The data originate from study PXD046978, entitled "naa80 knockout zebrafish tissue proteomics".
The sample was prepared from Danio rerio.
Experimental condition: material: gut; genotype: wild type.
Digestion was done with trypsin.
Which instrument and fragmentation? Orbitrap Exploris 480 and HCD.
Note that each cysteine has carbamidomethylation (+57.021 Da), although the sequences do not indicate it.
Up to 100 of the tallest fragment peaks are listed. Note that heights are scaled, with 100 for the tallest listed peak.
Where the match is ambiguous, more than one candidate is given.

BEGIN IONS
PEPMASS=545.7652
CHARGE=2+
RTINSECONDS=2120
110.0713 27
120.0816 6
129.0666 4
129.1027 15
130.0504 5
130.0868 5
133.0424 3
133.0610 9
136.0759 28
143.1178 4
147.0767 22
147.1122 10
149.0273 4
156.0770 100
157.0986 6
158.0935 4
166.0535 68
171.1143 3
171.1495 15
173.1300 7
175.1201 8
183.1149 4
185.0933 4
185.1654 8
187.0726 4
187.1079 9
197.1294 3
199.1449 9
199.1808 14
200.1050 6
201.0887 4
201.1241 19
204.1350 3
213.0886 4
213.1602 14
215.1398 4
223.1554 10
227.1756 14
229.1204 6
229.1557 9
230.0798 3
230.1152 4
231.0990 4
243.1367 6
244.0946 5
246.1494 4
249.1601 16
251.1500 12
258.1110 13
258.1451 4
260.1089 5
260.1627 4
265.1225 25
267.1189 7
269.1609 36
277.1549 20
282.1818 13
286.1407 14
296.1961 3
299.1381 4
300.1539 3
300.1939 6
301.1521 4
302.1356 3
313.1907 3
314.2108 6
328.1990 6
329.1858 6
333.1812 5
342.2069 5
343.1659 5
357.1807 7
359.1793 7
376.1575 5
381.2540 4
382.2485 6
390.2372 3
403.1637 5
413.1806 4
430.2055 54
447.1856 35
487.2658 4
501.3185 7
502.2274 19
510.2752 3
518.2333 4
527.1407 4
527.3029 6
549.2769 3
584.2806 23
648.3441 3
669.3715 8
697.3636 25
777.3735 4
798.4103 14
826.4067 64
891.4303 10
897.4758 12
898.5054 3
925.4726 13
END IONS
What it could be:
#1 RSADPGLEVM[+15.9949] (prob. 99%)
PTMs: oxidation on M10
Monoisotopic mass: 1089.5125 Da
Error: +3.1 ppm
Explained intensity: 30%
Source protein: Apoptosis-inducing factor 1, mitochondrial (aifm1, A0A8M2BCB6)
Residues: 459-468
Precursor neutral mass: 1089.516 Da
Fragment ions: 166.0535 -> y1 | 201.1241 -> y2-CH4SO | 265.1225 -> y2 | 300.1539 -> int. GLE | 376.1575 -> y3-H2O | 413.1806 -> b4-NH3 | 430.2055 -> b4 | 584.2806 -> b6 | 669.3715 -> a7 | 697.3636 -> b7 | 798.4103 -> a8 | 826.4067 -> b8 | 897.4758 -> a9 | 925.4726 -> b9